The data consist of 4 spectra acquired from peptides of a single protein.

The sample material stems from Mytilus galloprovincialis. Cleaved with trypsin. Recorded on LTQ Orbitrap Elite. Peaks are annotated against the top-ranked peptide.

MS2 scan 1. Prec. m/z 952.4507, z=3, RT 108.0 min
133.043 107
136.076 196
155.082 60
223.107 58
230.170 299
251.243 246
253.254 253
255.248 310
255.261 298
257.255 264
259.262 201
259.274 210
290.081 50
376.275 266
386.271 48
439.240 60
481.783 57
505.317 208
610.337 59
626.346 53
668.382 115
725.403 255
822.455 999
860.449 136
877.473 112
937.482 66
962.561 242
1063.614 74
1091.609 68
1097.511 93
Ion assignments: 376.28 y1; 505.32 y2; 668.38 y3; 725.40 y4; 822.46 y5; 937.48 y6; 1097.51 y7; 386.27 b1; 877.47 b6; 439.24 b6++; 1091.61 b8; 610.34 b9++; 626.35 b4-NH3; 860.45 b6-NH3; 1063.61 a8; 155.08 PG internal; 290.08 C[+57.0215]E internal; 133.04 Imm-C(cam); 136.08 Imm-Y; 230.17 intact tag
Ranking:
1. [+229.1629]-REGAFSITQC[+57.0215]ESYC[+57.0215]DPGYEK[+229.1629], 0.99

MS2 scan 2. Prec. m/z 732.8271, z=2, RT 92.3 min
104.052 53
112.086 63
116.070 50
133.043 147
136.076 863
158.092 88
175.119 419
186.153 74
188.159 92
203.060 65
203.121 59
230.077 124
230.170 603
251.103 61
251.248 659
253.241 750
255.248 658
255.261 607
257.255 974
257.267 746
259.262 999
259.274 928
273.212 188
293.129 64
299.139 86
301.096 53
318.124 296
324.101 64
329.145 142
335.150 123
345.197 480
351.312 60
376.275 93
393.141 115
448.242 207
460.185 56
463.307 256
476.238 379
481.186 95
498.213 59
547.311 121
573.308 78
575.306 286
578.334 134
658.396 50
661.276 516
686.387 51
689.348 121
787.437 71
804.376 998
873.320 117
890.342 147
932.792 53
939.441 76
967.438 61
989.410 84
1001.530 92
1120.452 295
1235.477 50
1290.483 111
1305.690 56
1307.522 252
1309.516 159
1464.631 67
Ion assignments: 175.12 y1; 335.15 y2; 498.21 y3; 661.28 y4; 890.34 y6; 989.41 y7; 1120.45 y8; 345.20 b1; 476.24 b2; 575.31 b3; 689.35 b4; 804.38 b5; 967.44 b6; 158.09 y1-NH3; 318.12 y2-NH3; 481.19 y3-NH3; 873.32 y6-NH3; 448.24 a2; 547.31 a3; 939.44 a6; 329.15 VND internal; 393.14 NDY internal; 460.19 MVND internal; 104.05 Imm-M; 112.09 Imm-R-NH3; 133.04 Imm-C(cam); 136.08 Imm-Y; 230.17 intact tag
Ranking:
1. [+229.1629]-DMVNDYYC[+57.0215]R, 0.99

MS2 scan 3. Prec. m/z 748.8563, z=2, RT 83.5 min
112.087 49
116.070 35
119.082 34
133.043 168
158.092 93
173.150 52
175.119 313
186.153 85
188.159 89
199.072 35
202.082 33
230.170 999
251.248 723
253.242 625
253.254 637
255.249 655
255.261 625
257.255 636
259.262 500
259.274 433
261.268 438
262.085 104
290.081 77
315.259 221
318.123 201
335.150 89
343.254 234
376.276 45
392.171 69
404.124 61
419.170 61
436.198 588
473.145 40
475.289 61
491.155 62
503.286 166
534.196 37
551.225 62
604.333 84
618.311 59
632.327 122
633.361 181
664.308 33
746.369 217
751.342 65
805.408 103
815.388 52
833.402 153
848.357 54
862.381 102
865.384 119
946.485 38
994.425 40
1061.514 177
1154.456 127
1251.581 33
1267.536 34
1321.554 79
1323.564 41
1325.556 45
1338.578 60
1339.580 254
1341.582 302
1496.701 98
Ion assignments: 175.12 y1; 335.15 y2; 436.20 y3; 551.23 y4; 664.31 y5; 751.34 y6; 865.38 y7; 994.43 y8; 1154.46 y9; 343.25 b1; 503.29 b2; 632.33 b3; 746.37 b4; 833.40 b5; 946.49 b6; 1061.51 b7; 158.09 y1-NH3; 318.12 y2-NH3; 419.17 y3-NH3; 534.20 y4-NH3; 848.36 y7-NH3; 815.39 b5-H2O; 315.26 a1; 475.29 a2; 604.33 a3; 805.41 a5; 1496.70 prec; 404.12 C[+57.0215]EN internal; 491.16 C[+57.0215]ENS internal; 112.09 Imm-R-NH3; 133.04 Imm-C(cam); 230.17 intact tag
Ranking:
1. [+229.1629]-LC[+57.0215]ENSLDTC[+57.0215]R, 0.99

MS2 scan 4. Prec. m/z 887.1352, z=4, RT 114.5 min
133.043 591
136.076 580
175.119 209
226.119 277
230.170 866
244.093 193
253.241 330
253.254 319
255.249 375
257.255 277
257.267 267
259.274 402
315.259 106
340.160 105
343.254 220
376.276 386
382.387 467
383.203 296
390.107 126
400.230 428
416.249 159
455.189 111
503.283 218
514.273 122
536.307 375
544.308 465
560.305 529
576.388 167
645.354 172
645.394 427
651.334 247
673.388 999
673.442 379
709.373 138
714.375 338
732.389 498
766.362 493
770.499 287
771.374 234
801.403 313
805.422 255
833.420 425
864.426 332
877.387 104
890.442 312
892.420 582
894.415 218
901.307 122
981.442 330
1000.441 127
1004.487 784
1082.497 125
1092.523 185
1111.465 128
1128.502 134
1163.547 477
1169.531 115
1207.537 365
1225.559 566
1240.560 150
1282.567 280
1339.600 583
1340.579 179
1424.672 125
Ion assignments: 376.28 y1; 536.31 y2; 651.33 y3; 766.36 y4; 894.42 y5; 981.44 y6; 1082.50 y7; 1169.53 y8; 1240.56 y9; 416.25 b1; 544.31 b2; 645.35 b3; 732.39 b4; 892.42 b5; 1092.52 b7; 877.39 y5-NH3; 714.38 b4-H2O; 864.43 a5; 390.11 C[+57.0215]GGD internal; 133.04 Imm-C(cam); 136.08 Imm-Y; 230.17 intact tag
Ranking:
1. [+229.1629]-WQTSC[+57.0215]LSC[+57.0215]GGDSYTTDQEASTSQDDC[+57.0215]K[+229.1629], 0.99

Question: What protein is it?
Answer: Uncharacterized protein (MGAL_10B058600, A0A8B6F3H4).